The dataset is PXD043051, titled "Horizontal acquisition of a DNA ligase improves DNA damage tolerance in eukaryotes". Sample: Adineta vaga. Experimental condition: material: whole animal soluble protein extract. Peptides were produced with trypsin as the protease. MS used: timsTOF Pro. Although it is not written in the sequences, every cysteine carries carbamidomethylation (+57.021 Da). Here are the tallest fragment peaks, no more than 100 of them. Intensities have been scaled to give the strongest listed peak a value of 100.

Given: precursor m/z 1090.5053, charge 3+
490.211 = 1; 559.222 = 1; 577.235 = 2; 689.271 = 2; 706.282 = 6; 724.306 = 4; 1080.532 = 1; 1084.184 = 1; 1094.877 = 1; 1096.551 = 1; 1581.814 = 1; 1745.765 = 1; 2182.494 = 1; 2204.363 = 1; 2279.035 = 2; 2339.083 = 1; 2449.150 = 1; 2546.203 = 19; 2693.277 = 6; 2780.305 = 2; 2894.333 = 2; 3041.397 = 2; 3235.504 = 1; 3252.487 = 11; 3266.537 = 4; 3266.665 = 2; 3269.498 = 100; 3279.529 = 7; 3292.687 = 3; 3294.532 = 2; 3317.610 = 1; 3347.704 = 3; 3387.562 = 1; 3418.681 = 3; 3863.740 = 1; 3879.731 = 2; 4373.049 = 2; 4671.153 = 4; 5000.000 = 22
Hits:
1) NNFNSFPLGGPTQFTSVHSINMECNTIDK (probable)
Monoisotopic mass: 3268.4917 Da
Precursor error: +0.7 ppm
Backbone bonds with an ion: 7 of 28
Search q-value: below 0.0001
Order not fixed by the main ion series: L8-G9, G10-K29
Fragment annotation: 3269.498 precursor, 2546.203 y23, 2693.277 y24, 706.282 b6-H2O, 724.306 b6, 2780.305 y25, 3041.397 y27, 2894.333 y26, 577.235 b5, 2279.035 y20, 490.211 b4, 2449.150 y22, 559.222 b5-H2O